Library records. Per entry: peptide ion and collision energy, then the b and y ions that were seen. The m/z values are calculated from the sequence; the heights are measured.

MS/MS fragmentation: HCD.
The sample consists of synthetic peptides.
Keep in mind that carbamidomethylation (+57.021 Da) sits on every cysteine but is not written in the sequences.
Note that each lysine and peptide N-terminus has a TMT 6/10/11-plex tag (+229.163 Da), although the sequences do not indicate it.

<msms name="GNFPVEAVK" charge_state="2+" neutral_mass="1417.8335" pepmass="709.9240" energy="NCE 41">
<mz_array>287.192 376.276 401.235 475.344 546.381 548.303 645.356 675.424 744.424 774.492 871.545 873.467 944.504 1018.613 1043.572 1132.656</mz_array>
<intensity_array>27 100 93 37 53 91 14 40 30 12 86 62 36 10 26 4</intensity_array>
<assignment>"b1" "y1" "b2" "y2" "y3" "b3" "b4" "y4" "b5" "y5" "y6" "b6" "b7" "y7" "b8" "y8"</assignment>
</msms>

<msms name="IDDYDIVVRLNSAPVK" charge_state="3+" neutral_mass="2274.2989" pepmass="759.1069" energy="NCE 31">
<mz_array>573.308 712.961 851.398 852.006</mz_array>
<intensity_array>33 100 67 67</intensity_array>
<assignment>"b3" "y11(2+)" "b5" "y13(2+)"</assignment>
</msms>

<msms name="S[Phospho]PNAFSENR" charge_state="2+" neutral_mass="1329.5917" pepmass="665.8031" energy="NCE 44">
<mz_array>175.119 289.162 397.169 418.204 505.237 608.264 652.305 679.301 723.342 826.370 837.385 934.438 1042.444</mz_array>
<intensity_array>89 100 42 9 19 11 16 9 17 1 12 50 2</intensity_array>
<assignment>"y1" "y2" "b1" "y3" "y4" "b3" "y5" "b4" "y6" "b5" "y7" "y8" "b7"</assignment>
</msms>

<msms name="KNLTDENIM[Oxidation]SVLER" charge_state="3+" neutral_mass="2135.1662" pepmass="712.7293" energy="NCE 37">
<mz_array>175.119 294.218 304.162 351.239 407.781 417.246 458.305 515.818 516.314 580.340 587.428 603.346 637.361 693.903 750.381 767.421 810.937 981.535 1030.630 1106.551 1159.672 1273.715</mz_array>
<intensity_array>50 7 4 22 20 7 15 100 41 39 4 19 93 33 4 6 4 2 4 2 2 6</intensity_array>
<assignment>"y1" "b1(2+)" "y2" "b2(2+)" "b3(2+)" "y3" "b4(2+)" "b5(2+)" "y4" "b6(2+)" "b1" "y5" "b7(2+)" "b8(2+)" "y6" "b9(2+)" "b10(2+)" "b13(2+)" "b5" "y9" "b6" "b7"</assignment>
</msms>

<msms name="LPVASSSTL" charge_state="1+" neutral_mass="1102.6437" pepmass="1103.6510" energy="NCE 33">
<mz_array>233.150 343.254 440.307 494.246 539.375 565.283 610.413 697.445 761.404 784.477 871.509 972.556</mz_array>
<intensity_array>3 100 11 2 33 4 33 21 31 16 12 11</intensity_array>
<assignment>"y2" "b1" "b2" "y5" "b3" "y6" "b4" "b5" "y8" "b6" "b7" "b8"</assignment>
</msms>

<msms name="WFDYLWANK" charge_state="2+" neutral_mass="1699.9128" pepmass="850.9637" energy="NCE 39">
<mz_array>376.276 416.250 490.319 561.356 563.318 678.345 747.435 841.408 860.519 954.492 1023.582 1138.609 1140.572 1211.609 1285.678</mz_array>
<intensity_array>28 49 35 46 12 100 44 45 17 46 26 10 15 8 15</intensity_array>
<assignment>"y1" "b1" "y2" "y3" "b2" "b3" "y4" "b4" "y5" "b5" "y6" "y7" "b6" "b7" "y8"</assignment>
</msms>

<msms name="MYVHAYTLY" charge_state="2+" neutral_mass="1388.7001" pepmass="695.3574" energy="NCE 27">
<mz_array>182.081 295.165 380.704 396.213 416.223 497.755 524.274 548.278 604.820 623.342 760.401 831.438 994.502 1095.549</mz_array>
<intensity_array>4 10 73 4 100 63 6 84 27 31 29 29 10 4</intensity_array>
<assignment>"y1" "y2" "b4(2+)" "y3" "b5(2+)" "b6(2+)" "b2" "b7(2+)" "b8(2+)" "b3" "b4" "b5" "b6" "b7"</assignment>
</msms>

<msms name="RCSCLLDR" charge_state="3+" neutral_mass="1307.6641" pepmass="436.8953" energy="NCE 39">
<mz_array>175.119 193.639 273.655 290.146 317.171 386.271 397.186 403.230 453.728 510.270 516.314 567.784 633.334 676.345 763.377 923.407</mz_array>
<intensity_array>100 4 3 13 6 3 18 32 12 11 28 32 3 8 3 3</intensity_array>
<assignment>"y1" "b1(2+)" "b2(2+)" "y2" "b3(2+)" "b1" "b4(2+)" "y3" "b5(2+)" "b6(2+)" "y4" "b7(2+)" "b3" "y5" "y6" "y7"</assignment>
</msms>

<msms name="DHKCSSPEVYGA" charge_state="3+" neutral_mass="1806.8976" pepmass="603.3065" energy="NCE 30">
<mz_array>147.076 310.140 345.197 409.208 420.261 543.792 587.308 700.356 749.890 831.422 859.932</mz_array>
<intensity_array>15 16 4 1 2 5 25 100 95 14 2</intensity_array>
<assignment>"y2" "y3" "b1" "y4" "b3(2+)" "b5(2+)" "b6(2+)" "b8(2+)" "b9(2+)" "b10(2+)" "b11(2+)"</assignment>
</msms>

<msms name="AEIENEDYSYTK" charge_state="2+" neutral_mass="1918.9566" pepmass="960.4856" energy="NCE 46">
<mz_array>301.207 376.276 430.250 477.323 543.334 640.387 672.377 727.419 786.419 890.482 915.462 1030.489</mz_array>
<intensity_array>52 20 100 13 18 4 15 4 6 2 2 8</intensity_array>
<assignment>"b1" "y1" "b2" "y2" "b3" "y3" "b4" "y4" "b5" "y5" "b6" "b7"</assignment>
</msms>

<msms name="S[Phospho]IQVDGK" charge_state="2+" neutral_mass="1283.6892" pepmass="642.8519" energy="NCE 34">
<mz_array>376.276 397.169 433.297 510.253 548.324 638.311 647.393 737.380 775.451 852.407 888.535</mz_array>
<intensity_array>12 26 100 1 29 9 21 4 16 13 15</intensity_array>
<assignment>"y1" "b1" "y2" "b2" "y3" "b3" "y4" "b4" "y5" "b5" "y6"</assignment>
</msms>

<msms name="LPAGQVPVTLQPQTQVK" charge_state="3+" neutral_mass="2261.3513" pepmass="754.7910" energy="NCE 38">
<mz_array>343.254 376.276 465.285 475.344 511.344 568.366 603.403 696.424 704.450 795.493 832.509 929.562 991.614 1057.620 1092.661 1333.804</mz_array>
<intensity_array>24 46 10 24 7 6 16 67 30 100 7 76 9 4 6 5</intensity_array>
<assignment>"b1" "y1" "y6(2+)" "y2" "b3" "b4" "y3" "b5" "y4" "b6" "y5" "y6" "b8" "y7" "b9" "b11"</assignment>
</msms>